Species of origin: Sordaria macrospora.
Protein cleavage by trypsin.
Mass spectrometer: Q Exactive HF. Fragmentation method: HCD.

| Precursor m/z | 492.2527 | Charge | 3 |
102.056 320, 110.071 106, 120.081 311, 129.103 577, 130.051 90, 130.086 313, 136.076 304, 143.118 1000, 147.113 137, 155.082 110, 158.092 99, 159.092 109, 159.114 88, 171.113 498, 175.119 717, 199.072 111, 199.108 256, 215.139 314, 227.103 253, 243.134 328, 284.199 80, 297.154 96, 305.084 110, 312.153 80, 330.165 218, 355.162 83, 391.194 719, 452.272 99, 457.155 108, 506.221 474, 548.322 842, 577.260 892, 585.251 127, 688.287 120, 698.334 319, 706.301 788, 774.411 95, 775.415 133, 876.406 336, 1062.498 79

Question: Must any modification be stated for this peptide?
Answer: No modification to report.

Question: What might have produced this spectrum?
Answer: AVLESVGIEADSER (99%)

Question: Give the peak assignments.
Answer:
143.118: a(2)
577.260: y(5)
706.301: y(6)
391.194: y(3)
175.119: y(1)
171.113: b(2)
506.221: y(4)
876.406: y(8)
243.134: int(LE)
102.056: Imm-E
215.139: int(LE-CO)
330.165: int(LES)
688.287: y(6)-H2O
158.092: y(1)-NH3
284.199: b(3)
1062.498: y(10)
Further peaks fit a co-eluting peptide: KPDDELPEPYLR [z=3] - y(4) 548.322, b(5) 585.251, b(6) 698.334, y(6) 774.411